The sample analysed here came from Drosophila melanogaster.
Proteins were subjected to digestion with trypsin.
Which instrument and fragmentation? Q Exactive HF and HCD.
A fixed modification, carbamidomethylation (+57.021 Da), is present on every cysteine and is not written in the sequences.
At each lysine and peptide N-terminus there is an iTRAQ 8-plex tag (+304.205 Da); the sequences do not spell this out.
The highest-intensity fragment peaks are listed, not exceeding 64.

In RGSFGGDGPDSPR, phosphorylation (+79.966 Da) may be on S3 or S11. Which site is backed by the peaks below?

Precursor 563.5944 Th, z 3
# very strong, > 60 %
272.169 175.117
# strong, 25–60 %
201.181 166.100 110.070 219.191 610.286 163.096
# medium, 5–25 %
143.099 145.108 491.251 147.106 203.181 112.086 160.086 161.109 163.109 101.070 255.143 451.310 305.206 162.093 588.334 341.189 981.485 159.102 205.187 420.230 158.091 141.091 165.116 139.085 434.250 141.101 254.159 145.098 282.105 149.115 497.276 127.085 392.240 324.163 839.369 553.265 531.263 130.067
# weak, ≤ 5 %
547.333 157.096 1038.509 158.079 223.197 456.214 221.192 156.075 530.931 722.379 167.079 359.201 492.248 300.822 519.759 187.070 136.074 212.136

Result: site S11, RGSFGGDGPDS[+79.9663]PR. The ion evidence from b7++ at 491.251, b8++ at 519.759 and b8+ at 1038.509 matches a modified S11 and not a modification on S3.

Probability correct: 0.99
Peak labels:
y1+	175.117
y2+	272.169
b7++	491.251
b8+	1038.509
b8++	519.759
y1-NH3+	158.091
y2-H2O+	254.159
y2-NH3+	255.143
y3-H3PO4+	341.189
y4-H3PO4+	456.214
y5-H3PO4+	553.265
y6-H3PO4+	610.286
b3-NH3+	588.334
parent-H3PO4+++	530.931
Imm-R-NH3	112.086
parent-H3PO4+++ M+1	531.263